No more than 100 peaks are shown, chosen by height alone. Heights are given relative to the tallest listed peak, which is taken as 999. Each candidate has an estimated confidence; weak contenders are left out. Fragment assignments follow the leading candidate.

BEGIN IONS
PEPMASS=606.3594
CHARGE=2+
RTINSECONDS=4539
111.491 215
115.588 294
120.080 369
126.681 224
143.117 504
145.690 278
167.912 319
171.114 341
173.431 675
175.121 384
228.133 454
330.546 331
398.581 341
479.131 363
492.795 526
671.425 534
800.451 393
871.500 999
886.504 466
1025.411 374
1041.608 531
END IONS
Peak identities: a2 (143.12), b2 (171.11), y1 (175.12), b3 (228.13), y10++ (492.80), y7 (671.43), y8 (800.45), y9 (871.50), y11 (1041.61)
ID: AVGLAEAALGLAR
Conf.: 99%
Modified residues: none; Elemental formula: C53H94N16O16; Calculated monoisotopic mass: 1210.7034 Da; Mass error: +0.7 ppm; Backbone bonds with an ion: 6 of 12; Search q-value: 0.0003; Taxon: Homo sapiens; Neutral mass: 1210.704 Da; Residues the ladder does not order: A1-V2, A7-A12

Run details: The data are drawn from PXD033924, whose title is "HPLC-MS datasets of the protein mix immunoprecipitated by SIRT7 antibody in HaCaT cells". Sample species: Homo sapiens. Enzyme used for proteolysis: trypsin. Data were collected with HCD fragmentation on Orbitrap Fusion.